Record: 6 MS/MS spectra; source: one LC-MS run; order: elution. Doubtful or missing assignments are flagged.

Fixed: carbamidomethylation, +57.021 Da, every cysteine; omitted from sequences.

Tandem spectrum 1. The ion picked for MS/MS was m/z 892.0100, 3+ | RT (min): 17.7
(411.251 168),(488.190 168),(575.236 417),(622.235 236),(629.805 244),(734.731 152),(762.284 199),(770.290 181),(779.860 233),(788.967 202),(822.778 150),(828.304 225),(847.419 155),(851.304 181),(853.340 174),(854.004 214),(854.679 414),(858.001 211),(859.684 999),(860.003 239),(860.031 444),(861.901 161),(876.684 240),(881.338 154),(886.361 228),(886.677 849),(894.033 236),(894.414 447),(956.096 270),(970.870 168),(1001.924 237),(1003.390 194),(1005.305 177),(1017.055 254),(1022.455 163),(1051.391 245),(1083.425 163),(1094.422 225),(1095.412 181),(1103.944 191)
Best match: no reliable match

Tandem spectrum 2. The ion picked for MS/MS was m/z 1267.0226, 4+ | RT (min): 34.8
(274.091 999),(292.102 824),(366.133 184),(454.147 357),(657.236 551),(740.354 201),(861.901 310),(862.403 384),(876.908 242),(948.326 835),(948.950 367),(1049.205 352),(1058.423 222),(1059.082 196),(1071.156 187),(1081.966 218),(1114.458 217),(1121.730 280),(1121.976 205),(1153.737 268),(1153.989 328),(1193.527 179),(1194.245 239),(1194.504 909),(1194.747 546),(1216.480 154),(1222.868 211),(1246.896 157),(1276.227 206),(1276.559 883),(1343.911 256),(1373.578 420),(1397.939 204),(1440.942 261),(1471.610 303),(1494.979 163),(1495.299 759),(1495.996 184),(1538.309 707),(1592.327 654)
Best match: unassigned

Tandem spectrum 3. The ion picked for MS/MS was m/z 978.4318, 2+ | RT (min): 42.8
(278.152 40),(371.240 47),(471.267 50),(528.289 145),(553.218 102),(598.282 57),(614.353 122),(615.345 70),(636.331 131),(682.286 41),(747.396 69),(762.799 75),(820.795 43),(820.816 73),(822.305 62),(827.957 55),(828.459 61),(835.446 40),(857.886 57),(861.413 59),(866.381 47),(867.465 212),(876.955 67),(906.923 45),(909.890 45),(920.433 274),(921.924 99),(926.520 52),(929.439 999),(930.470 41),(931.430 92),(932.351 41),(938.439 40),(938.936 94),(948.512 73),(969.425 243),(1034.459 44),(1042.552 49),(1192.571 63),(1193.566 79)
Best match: not identified

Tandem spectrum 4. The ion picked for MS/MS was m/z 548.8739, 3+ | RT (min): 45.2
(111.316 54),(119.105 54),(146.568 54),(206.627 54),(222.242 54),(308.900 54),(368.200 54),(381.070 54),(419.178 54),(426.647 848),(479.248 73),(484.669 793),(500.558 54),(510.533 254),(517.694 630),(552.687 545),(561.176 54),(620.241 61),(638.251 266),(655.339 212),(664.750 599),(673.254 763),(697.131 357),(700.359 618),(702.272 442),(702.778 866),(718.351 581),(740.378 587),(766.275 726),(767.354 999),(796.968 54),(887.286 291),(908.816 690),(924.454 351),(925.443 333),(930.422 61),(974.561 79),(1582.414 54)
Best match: none found

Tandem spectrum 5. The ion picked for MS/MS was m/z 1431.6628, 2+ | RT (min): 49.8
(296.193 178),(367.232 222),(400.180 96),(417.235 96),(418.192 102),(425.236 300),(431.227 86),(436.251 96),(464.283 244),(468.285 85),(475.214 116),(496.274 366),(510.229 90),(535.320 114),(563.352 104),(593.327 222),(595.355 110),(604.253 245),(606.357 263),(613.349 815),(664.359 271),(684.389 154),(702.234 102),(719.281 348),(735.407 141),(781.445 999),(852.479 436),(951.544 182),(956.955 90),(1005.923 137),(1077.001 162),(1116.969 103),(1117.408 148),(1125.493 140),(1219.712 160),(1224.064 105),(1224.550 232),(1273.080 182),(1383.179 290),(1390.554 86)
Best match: no confident match

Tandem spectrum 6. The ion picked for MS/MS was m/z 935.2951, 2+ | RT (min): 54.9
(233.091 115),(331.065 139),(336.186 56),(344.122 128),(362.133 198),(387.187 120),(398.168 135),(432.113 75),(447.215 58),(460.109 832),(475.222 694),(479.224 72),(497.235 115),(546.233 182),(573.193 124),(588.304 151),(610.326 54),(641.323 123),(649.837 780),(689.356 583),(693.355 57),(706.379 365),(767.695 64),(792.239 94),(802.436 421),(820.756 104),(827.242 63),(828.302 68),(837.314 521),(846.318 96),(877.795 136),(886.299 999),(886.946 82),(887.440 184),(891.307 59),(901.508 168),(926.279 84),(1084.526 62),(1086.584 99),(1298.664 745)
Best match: unassigned

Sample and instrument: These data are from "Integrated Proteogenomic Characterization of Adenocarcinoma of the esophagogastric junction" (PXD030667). The sample is from Homo sapiens. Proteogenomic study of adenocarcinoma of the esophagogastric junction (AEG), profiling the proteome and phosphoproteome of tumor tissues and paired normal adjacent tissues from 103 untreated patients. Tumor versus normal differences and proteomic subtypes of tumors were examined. For digestion, trypsin was used. Instrument for these spectra: autoflex.